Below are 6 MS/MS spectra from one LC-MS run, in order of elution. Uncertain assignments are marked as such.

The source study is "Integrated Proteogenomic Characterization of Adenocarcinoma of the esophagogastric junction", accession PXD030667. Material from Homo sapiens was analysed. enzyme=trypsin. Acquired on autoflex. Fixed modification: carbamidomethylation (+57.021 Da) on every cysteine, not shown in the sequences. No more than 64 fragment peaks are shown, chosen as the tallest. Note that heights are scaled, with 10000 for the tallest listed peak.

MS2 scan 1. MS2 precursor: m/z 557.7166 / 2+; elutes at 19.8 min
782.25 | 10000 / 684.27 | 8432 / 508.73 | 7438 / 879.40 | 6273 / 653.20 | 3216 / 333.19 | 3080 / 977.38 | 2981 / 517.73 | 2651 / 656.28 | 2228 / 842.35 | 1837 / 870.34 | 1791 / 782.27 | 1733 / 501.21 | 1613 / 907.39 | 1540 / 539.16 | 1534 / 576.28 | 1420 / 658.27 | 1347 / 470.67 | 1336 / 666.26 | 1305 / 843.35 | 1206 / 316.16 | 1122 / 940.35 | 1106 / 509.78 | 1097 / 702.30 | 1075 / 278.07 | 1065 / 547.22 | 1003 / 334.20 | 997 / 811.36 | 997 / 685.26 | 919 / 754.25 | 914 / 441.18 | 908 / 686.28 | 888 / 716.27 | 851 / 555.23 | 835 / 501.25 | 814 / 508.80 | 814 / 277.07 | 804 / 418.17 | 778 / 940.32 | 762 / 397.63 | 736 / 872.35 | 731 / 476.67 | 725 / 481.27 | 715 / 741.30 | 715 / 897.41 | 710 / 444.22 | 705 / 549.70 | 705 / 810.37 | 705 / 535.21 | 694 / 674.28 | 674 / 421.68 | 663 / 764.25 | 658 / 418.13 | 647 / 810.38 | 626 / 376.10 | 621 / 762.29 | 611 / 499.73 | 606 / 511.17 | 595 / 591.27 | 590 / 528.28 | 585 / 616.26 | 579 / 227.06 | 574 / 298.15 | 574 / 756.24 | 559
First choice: HS[+79.9663]AYNEWK
P(correct): 0.99
Explained intensity: 54%; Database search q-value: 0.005
Assignments:
782.25 | 10000 (b6) / 684.27 | 8432 (b6-H3PO4) / 508.73 | 7438 (p-H3PO4++) / 879.40 | 6273 (y7-H3PO4) / 653.20 | 3216 (b5) / 333.19 | 3080 (y2) / 977.38 | 2981 (y7) / 517.73 | 2651 (n/a) / 656.28 | 2228 (n/a) / 842.35 | 1837 (n/a) / 870.34 | 1791 (b7-H3PO4) / 782.27 | 1733 (n/a) / 501.21 | 1613 (n/a) / 907.39 | 1540 (n/a) / 539.16 | 1534 (b4) / 576.28 | 1420 (y4) / 658.27 | 1347 (n/a) / 470.67 | 1336 (n/a) / 666.26 | 1305 (n/a) / 843.35 | 1206 (n/a) / 316.16 | 1122 (n/a) / 940.35 | 1106 (n/a) / 509.78 | 1097 (n/a) / 702.30 | 1075 (n/a) / 278.07 | 1065 (n/a) / 547.22 | 1003 (n/a) / 334.20 | 997 (n/a) / 811.36 | 997 (n/a) / 685.26 | 919 (n/a) / 754.25 | 914 (a6) / 441.18 | 908 (b4-H3PO4) / 686.28 | 888 (n/a) / 716.27 | 851 (n/a) / 555.23 | 835 (b5-H3PO4) / 501.25 | 814 (n/a) / 508.80 | 814 (n/a) / 277.07 | 804 (a2) / 418.17 | 778 (n/a) / 940.32 | 762 (n/a) / 397.63 | 736 (n/a) / 872.35 | 731 (n/a) / 476.67 | 725 (n/a) / 481.27 | 715 (n/a) / 741.30 | 715 (n/a) / 897.41 | 710 (n/a) / 444.22 | 705 (y3-H2O) / 549.70 | 705 (n/a) / 810.37 | 705 (n/a) / 535.21 | 694 (n/a) / 674.28 | 674 (n/a) / 421.68 | 663 (n/a) / 764.25 | 658 (b6-H2O) / 418.13 | 647 (n/a) / 810.38 | 626 (y6) / 376.10 | 621 (b3) / 762.29 | 611 (n/a) / 499.73 | 606 (n/a) / 511.17 | 595 (a4) / 591.27 | 590 (n/a) / 528.28 | 585 (n/a) / 616.26 | 579 (n/a) / 227.06 | 574 (n/a) / 298.15 | 574 (n/a) / 756.24 | 559 (n/a)

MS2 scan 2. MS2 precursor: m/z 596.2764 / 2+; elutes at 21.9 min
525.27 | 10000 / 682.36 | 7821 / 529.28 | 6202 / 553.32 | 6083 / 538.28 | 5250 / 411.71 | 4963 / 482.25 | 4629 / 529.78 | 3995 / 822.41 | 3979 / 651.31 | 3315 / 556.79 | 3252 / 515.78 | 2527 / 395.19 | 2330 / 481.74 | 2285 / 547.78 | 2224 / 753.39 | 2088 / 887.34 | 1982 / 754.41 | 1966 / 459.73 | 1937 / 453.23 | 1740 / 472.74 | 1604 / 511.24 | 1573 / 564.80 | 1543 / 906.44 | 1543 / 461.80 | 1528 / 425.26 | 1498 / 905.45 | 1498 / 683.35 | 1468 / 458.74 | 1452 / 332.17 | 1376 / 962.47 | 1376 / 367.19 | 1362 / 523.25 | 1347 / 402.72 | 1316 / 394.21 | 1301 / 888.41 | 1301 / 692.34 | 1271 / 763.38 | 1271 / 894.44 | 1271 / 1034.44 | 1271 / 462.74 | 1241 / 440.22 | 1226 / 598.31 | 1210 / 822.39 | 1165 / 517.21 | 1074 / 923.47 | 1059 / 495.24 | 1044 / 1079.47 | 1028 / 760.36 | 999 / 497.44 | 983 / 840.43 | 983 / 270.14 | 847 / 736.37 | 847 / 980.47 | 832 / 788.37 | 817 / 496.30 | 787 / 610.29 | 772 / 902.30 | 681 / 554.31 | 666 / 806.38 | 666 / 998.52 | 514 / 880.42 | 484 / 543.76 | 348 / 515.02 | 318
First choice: LGTS[+79.9663]AEGAHLR
P(correct): 0.80
Other contenders: LGT[+79.9663]SAEGAHLR, 0.20
Assignments for the leading candidate:
525.27 | 10000 (n/a) / 682.36 | 7821 (y6) / 529.28 | 6202 (n/a) / 553.32 | 6083 (y5) / 538.28 | 5250 (n/a) / 411.71 | 4963 (y8-H3PO4++) / 482.25 | 4629 (n/a) / 529.78 | 3995 (n/a) / 822.41 | 3979 (y8-H3PO4) / 651.31 | 3315 (n/a) / 556.79 | 3252 (n/a) / 515.78 | 2527 (n/a) / 395.19 | 2330 (n/a) / 481.74 | 2285 (n/a) / 547.78 | 2224 (n/a) / 753.39 | 2088 (y7) / 887.34 | 1982 (n/a) / 754.41 | 1966 (n/a) / 459.73 | 1937 (n/a) / 453.23 | 1740 (n/a) / 472.74 | 1604 (n/a) / 511.24 | 1573 (n/a) / 564.80 | 1543 (n/a) / 906.44 | 1543 (n/a) / 461.80 | 1528 (n/a) / 425.26 | 1498 (y3) / 905.45 | 1498 (n/a) / 683.35 | 1468 (n/a) / 458.74 | 1452 (n/a) / 332.17 | 1376 (n/a) / 962.47 | 1376 (n/a) / 367.19 | 1362 (n/a) / 523.25 | 1347 (n/a) / 402.72 | 1316 (n/a) / 394.21 | 1301 (n/a) / 888.41 | 1301 (n/a) / 692.34 | 1271 (n/a) / 763.38 | 1271 (n/a) / 894.44 | 1271 (n/a) / 1034.44 | 1271 (n/a) / 462.74 | 1241 (n/a) / 440.22 | 1226 (n/a) / 598.31 | 1210 (n/a) / 822.39 | 1165 (n/a) / 517.21 | 1074 (n/a) / 923.47 | 1059 (y9-H3PO4) / 495.24 | 1044 (n/a) / 1079.47 | 1028 (n/a) / 760.36 | 999 (n/a) / 497.44 | 983 (n/a) / 840.43 | 983 (n/a) / 270.14 | 847 (n/a) / 736.37 | 847 (y7-NH3) / 980.47 | 832 (n/a) / 788.37 | 817 (n/a) / 496.30 | 787 (y4) / 610.29 | 772 (n/a) / 902.30 | 681 (n/a) / 554.31 | 666 (n/a) / 806.38 | 666 (b9-H3PO4) / 998.52 | 514 (n/a) / 880.42 | 484 (n/a) / 543.76 | 348 (n/a) / 515.02 | 318 (n/a)

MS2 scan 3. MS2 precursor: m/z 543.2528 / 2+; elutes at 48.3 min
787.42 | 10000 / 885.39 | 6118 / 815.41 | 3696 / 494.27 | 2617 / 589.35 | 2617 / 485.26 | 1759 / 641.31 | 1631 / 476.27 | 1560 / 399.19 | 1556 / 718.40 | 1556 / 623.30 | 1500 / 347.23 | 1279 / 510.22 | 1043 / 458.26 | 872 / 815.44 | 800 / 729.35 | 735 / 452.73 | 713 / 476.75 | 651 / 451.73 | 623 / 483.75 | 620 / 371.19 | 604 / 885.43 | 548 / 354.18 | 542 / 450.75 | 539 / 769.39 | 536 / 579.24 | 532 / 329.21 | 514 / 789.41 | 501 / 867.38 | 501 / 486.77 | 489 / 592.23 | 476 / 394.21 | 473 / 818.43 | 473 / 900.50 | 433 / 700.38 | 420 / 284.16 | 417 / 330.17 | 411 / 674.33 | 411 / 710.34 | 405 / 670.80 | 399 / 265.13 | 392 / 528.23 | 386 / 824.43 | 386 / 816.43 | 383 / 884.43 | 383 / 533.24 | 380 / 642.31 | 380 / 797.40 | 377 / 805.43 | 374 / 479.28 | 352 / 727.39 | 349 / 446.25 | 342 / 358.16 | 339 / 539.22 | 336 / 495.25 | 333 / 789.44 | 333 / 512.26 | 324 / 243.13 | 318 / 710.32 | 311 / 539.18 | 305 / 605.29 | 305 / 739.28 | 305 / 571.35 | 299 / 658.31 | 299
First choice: SLS[+79.9663]ELESLK
P(correct): 0.99
Explained intensity: 57%
Assignments:
787.42 | 10000 (y7-H3PO4) / 885.39 | 6118 (y7) / 815.41 | 3696 (n/a) / 494.27 | 2617 (p-H3PO4++) / 589.35 | 2617 (y5) / 485.26 | 1759 (n/a) / 641.31 | 1631 (b6-H3PO4) / 476.27 | 1560 (y4) / 399.19 | 1556 (b4-H3PO4) / 718.40 | 1556 (y6) / 623.30 | 1500 (n/a) / 347.23 | 1279 (y3) / 510.22 | 1043 (n/a) / 458.26 | 872 (y4-H2O) / 815.44 | 800 (n/a) / 729.35 | 735 (n/a) / 452.73 | 713 (n/a) / 476.75 | 651 (n/a) / 451.73 | 623 (n/a) / 483.75 | 620 (n/a) / 371.19 | 604 (n/a) / 885.43 | 548 (n/a) / 354.18 | 542 (n/a) / 450.75 | 539 (y8-H3PO4++) / 769.39 | 536 (n/a) / 579.24 | 532 (n/a) / 329.21 | 514 (y3-H2O) / 789.41 | 501 (n/a) / 867.38 | 501 (y7-H2O) / 486.77 | 489 (n/a) / 592.23 | 476 (b5-H2O) / 394.21 | 473 (y7-H3PO4++) / 818.43 | 473 (n/a) / 900.50 | 433 (y8-H3PO4) / 700.38 | 420 (y6-H2O) / 284.16 | 417 (n/a) / 330.17 | 411 (n/a) / 674.33 | 411 (n/a) / 710.34 | 405 (n/a) / 670.80 | 399 (n/a) / 265.13 | 392 (n/a) / 528.23 | 386 (n/a) / 824.43 | 386 (n/a) / 816.43 | 383 (n/a) / 884.43 | 383 (n/a) / 533.24 | 380 (n/a) / 642.31 | 380 (n/a) / 797.40 | 377 (n/a) / 805.43 | 374 (n/a) / 479.28 | 352 (n/a) / 727.39 | 349 (n/a) / 446.25 | 342 (n/a) / 358.16 | 339 (n/a) / 539.22 | 336 (n/a) / 495.25 | 333 (n/a) / 789.44 | 333 (n/a) / 512.26 | 324 (b5-H3PO4) / 243.13 | 318 (n/a) / 710.32 | 311 (n/a) / 539.18 | 305 (n/a) / 605.29 | 305 (n/a) / 739.28 | 305 (b6) / 571.35 | 299 (y5-H2O) / 658.31 | 299 (n/a)

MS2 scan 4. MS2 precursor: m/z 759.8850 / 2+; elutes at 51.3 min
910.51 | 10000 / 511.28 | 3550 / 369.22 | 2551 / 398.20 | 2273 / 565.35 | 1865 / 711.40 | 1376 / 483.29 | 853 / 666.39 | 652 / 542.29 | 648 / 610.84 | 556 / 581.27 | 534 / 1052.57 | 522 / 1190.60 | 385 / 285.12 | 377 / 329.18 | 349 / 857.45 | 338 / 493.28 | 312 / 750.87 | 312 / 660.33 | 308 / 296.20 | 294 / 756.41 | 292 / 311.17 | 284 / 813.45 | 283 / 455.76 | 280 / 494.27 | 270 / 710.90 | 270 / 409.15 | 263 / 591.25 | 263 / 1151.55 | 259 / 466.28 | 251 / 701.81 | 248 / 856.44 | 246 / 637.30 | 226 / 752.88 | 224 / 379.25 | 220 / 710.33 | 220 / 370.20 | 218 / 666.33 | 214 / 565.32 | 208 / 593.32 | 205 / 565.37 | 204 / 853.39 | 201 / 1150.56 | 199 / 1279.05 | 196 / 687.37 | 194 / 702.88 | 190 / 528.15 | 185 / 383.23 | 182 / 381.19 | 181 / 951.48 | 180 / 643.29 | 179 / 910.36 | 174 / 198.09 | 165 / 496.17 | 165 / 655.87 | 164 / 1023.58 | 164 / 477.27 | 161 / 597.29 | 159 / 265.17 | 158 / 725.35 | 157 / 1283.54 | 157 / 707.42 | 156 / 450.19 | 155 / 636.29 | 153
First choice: LSQS[+79.9663]IPFTPVPPR
P(correct): 0.99
Explained intensity: 71%; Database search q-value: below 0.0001
Assignments:
910.51 | 10000 (y8) / 511.28 | 3550 (b5-H3PO4) / 369.22 | 2551 (y3) / 398.20 | 2273 (b4-H3PO4) / 565.35 | 1865 (y5) / 711.40 | 1376 (n/a) / 483.29 | 853 (n/a) / 666.39 | 652 (y6) / 542.29 | 648 (int PFTPV) / 610.84 | 556 (y11-H3PO4++) / 581.27 | 534 (n/a) / 1052.57 | 522 (b10-H3PO4) / 1190.60 | 385 (y10) / 285.12 | 377 (n/a) / 329.18 | 349 (b3) / 857.45 | 338 (n/a) / 493.28 | 312 (n/a) / 750.87 | 312 (p-H2O++) / 660.33 | 308 (n/a) / 296.20 | 294 (n/a) / 756.41 | 292 (n/a) / 311.17 | 284 (b3-H2O) / 813.45 | 283 (y7) / 455.76 | 280 (y8++) / 494.27 | 270 (n/a) / 710.90 | 270 (p-H3PO4++) / 409.15 | 263 (int QS[+79.9663]I) / 591.25 | 263 (b5-H2O) / 1151.55 | 259 (b10 iso1) / 466.28 | 251 (n/a) / 701.81 | 248 (n/a) / 856.44 | 246 (b8-H3PO4) / 637.30 | 226 (n/a) / 752.88 | 224 (n/a) / 379.25 | 220 (n/a) / 710.33 | 220 (n/a) / 370.20 | 218 (n/a) / 666.33 | 214 (n/a) / 565.32 | 208 (n/a) / 593.32 | 205 (n/a) / 565.37 | 204 (n/a) / 853.39 | 201 (b7) / 1150.56 | 199 (b10) / 1279.05 | 196 (n/a) / 687.37 | 194 (n/a) / 702.88 | 190 (n/a) / 528.15 | 185 (n/a) / 383.23 | 182 (n/a) / 381.19 | 181 (n/a) / 951.48 | 180 (n/a) / 643.29 | 179 (n/a) / 910.36 | 174 (n/a) / 198.09 | 165 (n/a) / 496.17 | 165 (b4) / 655.87 | 164 (n/a) / 1023.58 | 164 (y9) / 477.27 | 161 (n/a) / 597.29 | 159 (n/a) / 265.17 | 158 (n/a) / 725.35 | 157 (n/a) / 1283.54 | 157 (n/a) / 707.42 | 156 (n/a) / 450.19 | 155 (n/a) / 636.29 | 153 (n/a)

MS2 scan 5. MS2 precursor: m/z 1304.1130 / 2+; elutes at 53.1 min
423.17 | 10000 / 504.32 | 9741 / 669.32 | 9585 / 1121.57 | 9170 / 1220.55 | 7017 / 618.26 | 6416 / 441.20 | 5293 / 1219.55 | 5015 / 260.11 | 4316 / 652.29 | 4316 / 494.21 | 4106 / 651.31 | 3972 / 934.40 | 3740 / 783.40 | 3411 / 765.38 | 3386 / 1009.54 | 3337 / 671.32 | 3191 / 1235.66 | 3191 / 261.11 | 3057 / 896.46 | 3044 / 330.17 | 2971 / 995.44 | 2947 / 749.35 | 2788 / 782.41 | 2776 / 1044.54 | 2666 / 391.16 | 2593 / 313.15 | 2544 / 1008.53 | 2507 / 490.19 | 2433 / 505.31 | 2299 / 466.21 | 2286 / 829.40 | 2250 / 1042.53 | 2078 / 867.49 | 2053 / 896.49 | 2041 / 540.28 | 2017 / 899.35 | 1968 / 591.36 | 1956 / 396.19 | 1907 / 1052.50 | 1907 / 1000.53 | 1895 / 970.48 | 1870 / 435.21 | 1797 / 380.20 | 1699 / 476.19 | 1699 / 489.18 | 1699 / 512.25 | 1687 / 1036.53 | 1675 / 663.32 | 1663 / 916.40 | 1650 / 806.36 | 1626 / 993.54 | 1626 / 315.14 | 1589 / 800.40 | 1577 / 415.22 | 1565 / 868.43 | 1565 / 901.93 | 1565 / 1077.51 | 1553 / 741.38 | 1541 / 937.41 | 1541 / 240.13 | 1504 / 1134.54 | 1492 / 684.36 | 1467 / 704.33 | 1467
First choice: MQYAPNTQVEILPQGHES[+79.9663]PIFK
P(correct): 0.90
Explained intensity: 47%; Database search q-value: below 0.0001
Assignments:
423.17 | 10000 (b3) / 504.32 | 9741 (y4) / 669.32 | 9585 (int PNTQVE) / 1121.57 | 9170 (y10-H3PO4) / 1220.55 | 7017 (y10 iso1) / 618.26 | 6416 (n/a) / 441.20 | 5293 (int PNTQ) / 1219.55 | 5015 (y10) / 260.11 | 4316 (b2) / 652.29 | 4316 (n/a) / 494.21 | 4106 (b4) / 651.31 | 3972 (n/a) / 934.40 | 3740 (b8) / 783.40 | 3411 (n/a) / 765.38 | 3386 (n/a) / 1009.54 | 3337 (n/a) / 671.32 | 3191 (y5) / 1235.66 | 3191 (n/a) / 261.11 | 3057 (n/a) / 896.46 | 3044 (y8-H3PO4) / 330.17 | 2971 (n/a) / 995.44 | 2947 (n/a) / 749.35 | 2788 (n/a) / 782.41 | 2776 (n/a) / 1044.54 | 2666 (n/a) / 391.16 | 2593 (n/a) / 313.15 | 2544 (int PNT) / 1008.53 | 2507 (y18-H3PO4++) / 490.19 | 2433 (n/a) / 505.31 | 2299 (n/a) / 466.21 | 2286 (a4) / 829.40 | 2250 (n/a) / 1042.53 | 2078 (n/a) / 867.49 | 2053 (n/a) / 896.49 | 2041 (n/a) / 540.28 | 2017 (int PNTQV) / 899.35 | 1968 (n/a) / 591.36 | 1956 (n/a) / 396.19 | 1907 (n/a) / 1052.50 | 1907 (n/a) / 1000.53 | 1895 (n/a) / 970.48 | 1870 (n/a) / 435.21 | 1797 (n/a) / 380.20 | 1699 (n/a) / 476.19 | 1699 (b4-H2O) / 489.18 | 1699 (n/a) / 512.25 | 1687 (n/a) / 1036.53 | 1675 (n/a) / 663.32 | 1663 (n/a) / 916.40 | 1650 (b8-H2O) / 806.36 | 1626 (b7) / 993.54 | 1626 (n/a) / 315.14 | 1589 (n/a) / 800.40 | 1577 (n/a) / 415.22 | 1565 (n/a) / 868.43 | 1565 (n/a) / 901.93 | 1565 (n/a) / 1077.51 | 1553 (n/a) / 741.38 | 1541 (n/a) / 937.41 | 1541 (y7) / 240.13 | 1504 (n/a) / 1134.54 | 1492 (n/a) / 684.36 | 1467 (n/a) / 704.33 | 1467 (n/a)

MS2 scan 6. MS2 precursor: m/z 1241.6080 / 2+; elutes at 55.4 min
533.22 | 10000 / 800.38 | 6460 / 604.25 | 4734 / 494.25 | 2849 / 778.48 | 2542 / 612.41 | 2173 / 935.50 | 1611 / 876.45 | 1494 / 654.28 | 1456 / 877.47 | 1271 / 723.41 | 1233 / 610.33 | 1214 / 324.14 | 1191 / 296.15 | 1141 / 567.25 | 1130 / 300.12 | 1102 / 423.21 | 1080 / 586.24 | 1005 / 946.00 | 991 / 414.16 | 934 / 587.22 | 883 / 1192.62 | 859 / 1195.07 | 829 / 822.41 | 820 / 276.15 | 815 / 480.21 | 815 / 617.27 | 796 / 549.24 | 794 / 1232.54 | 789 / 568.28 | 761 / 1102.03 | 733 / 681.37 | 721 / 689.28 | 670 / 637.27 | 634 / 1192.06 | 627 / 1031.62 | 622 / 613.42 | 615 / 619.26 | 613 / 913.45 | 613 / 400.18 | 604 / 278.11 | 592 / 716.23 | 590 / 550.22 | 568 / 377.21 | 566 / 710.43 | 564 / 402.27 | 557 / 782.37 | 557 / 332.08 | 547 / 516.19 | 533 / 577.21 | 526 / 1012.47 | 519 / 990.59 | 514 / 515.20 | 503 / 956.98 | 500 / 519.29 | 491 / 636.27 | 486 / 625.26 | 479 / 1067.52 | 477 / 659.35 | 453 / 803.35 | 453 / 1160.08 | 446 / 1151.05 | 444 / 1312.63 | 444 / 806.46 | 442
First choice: HWVAPGGPYSAETPGVPS[+79.9663]PIAALK
P(correct): 0.90
Explained intensity: 21%; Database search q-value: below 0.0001
Assignments:
533.22 | 10000 (n/a) / 800.38 | 6460 (n/a) / 604.25 | 4734 (n/a) / 494.25 | 2849 (b4) / 778.48 | 2542 (y8-H3PO4) / 612.41 | 2173 (y6) / 935.50 | 1611 (n/a) / 876.45 | 1494 (y8) / 654.28 | 1456 (n/a) / 877.47 | 1271 (n/a) / 723.41 | 1233 (n/a) / 610.33 | 1214 (n/a) / 324.14 | 1191 (b2) / 296.15 | 1141 (a2) / 567.25 | 1130 (n/a) / 300.12 | 1102 (n/a) / 423.21 | 1080 (b3) / 586.24 | 1005 (n/a) / 946.00 | 991 (y20-H3PO4++) / 414.16 | 934 (n/a) / 587.22 | 883 (n/a) / 1192.62 | 859 (p-H3PO4++) / 1195.07 | 829 (n/a) / 822.41 | 820 (n/a) / 276.15 | 815 (n/a) / 480.21 | 815 (n/a) / 617.27 | 796 (n/a) / 549.24 | 794 (n/a) / 1232.54 | 789 (n/a) / 568.28 | 761 (n/a) / 1102.03 | 733 (n/a) / 681.37 | 721 (n/a) / 689.28 | 670 (n/a) / 637.27 | 634 (n/a) / 1192.06 | 627 (n/a) / 1031.62 | 622 (y11-H3PO4) / 613.42 | 615 (n/a) / 619.26 | 613 (n/a) / 913.45 | 613 (n/a) / 400.18 | 604 (n/a) / 278.11 | 592 (n/a) / 716.23 | 590 (n/a) / 550.22 | 568 (n/a) / 377.21 | 566 (n/a) / 710.43 | 564 (n/a) / 402.27 | 557 (y4) / 782.37 | 557 (n/a) / 332.08 | 547 (n/a) / 516.19 | 533 (n/a) / 577.21 | 526 (n/a) / 1012.47 | 519 (n/a) / 990.59 | 514 (n/a) / 515.20 | 503 (n/a) / 956.98 | 500 (n/a) / 519.29 | 491 (n/a) / 636.27 | 486 (n/a) / 625.26 | 479 (n/a) / 1067.52 | 477 (n/a) / 659.35 | 453 (n/a) / 803.35 | 453 (n/a) / 1160.08 | 446 (n/a) / 1151.05 | 444 (n/a) / 1312.63 | 444 (n/a) / 806.46 | 442 (n/a)